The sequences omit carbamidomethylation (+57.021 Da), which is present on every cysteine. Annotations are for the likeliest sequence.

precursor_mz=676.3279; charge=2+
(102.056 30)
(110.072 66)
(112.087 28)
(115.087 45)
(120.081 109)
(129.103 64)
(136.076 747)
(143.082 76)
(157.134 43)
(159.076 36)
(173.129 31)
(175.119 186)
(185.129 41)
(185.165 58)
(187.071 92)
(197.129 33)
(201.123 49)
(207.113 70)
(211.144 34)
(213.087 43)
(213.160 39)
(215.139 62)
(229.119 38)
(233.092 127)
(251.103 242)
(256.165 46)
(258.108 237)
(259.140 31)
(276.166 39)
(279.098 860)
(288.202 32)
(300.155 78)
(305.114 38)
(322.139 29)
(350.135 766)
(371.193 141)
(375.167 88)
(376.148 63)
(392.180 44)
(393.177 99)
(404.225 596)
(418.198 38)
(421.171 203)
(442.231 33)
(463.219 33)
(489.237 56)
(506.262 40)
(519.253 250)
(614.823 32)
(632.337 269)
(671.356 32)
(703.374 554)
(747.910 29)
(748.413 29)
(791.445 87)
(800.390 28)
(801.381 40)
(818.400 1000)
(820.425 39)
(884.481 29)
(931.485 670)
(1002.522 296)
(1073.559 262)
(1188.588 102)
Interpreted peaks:
y1 175.119
y2 276.166
y4 404.225
y5 519.253
y6 632.337
y7 703.374
y8 818.400
y9 931.485
y10 1002.522
y11 1073.559
y12 1188.588
b2 279.098
b3 350.135
b4 421.171
y2-NH3 259.140
y8-H2O 800.390
y8-NH3 801.381
a2 251.103
a3 322.139
a4 393.177
AA-CO internal 115.087
AA internal 143.082
AL-CO internal 157.134
DA-CO internal 159.076
AL internal 185.129
DA internal 187.071
LD-CO internal 201.123
LD internal 229.119
AAL internal 256.165
DAA internal 258.108
ALD internal 300.155
DAAL internal 371.193
immonium R-NH3 112.087
immonium Y 136.076
Peptide call: YDAALDALDGATR, high
Explained intensity: 84%; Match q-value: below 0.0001; Organism: Frankia alni; Observed mass: 1350.641 Da

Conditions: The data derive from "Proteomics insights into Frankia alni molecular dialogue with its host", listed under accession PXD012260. Organism: Frankia alni ACN14a. Recorded for this sample: strain: ACN14a. The peptides come from proteins digested with trypsin. For these measurements the instrument was Q Exactive.